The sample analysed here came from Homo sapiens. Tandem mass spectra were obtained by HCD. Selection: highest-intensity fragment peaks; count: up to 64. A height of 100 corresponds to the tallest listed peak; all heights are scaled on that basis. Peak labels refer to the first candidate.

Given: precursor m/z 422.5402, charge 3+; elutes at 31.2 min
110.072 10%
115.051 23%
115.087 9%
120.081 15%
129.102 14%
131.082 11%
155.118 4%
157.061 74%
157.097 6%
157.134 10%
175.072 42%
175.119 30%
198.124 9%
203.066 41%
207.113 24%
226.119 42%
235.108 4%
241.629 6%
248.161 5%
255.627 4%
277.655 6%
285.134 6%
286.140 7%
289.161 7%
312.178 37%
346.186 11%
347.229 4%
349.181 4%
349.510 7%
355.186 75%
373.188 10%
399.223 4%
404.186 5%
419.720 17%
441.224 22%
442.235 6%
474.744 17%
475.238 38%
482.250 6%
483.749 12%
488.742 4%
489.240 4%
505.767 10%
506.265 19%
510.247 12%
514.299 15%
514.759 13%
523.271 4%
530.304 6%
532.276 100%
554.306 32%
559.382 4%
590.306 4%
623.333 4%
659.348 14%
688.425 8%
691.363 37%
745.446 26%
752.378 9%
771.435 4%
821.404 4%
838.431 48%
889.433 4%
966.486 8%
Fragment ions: 175.119 = y1 +R, 312.178 = y2 +H, 441.224 = y3 +E, 554.306 = y4 +L, 277.655 = y4 2+, 691.363 = y5 +H, 346.186 = y5 2+, 838.431 = y6 +F, 419.720 = y6 2+, 966.486 = y7 +Q, 483.749 = y7 2+, 532.276 = y8 2+ +P, 355.186 = y8 3+, 203.066 = b2 +SD, 821.404 = y6-NH3, 474.744 = y7-H2O 2+, 475.238 = y7-NH3 2+, 523.271 = y8-H2O 2+, 175.072 = a2, 198.124 = int PQ-CO, 226.119 = int PQ, 285.134 = int FH, 373.188 = int PQF, 510.247 = int PQFH, 623.333 = int PQFHL, 752.378 = int PQFHLE, 110.072 = imm. H, 120.081 = imm. F
Likeliest peptide: SDPQFHLEHR
Assignment confidence: 99%
Mods: none; Chemical formula: C55H80N18O17; Theoretical neutral mass: 1264.5949 Da; Error: +3.1 ppm; Matched intensity: 65%; Backbone bonds with an ion: 8 of 9; From protein: Guanylate cyclase soluble subunit beta-1 (GUCY1B1, Q02153); Neutral mass: 1264.599 Da; Order not shown by the fragments: S1-D2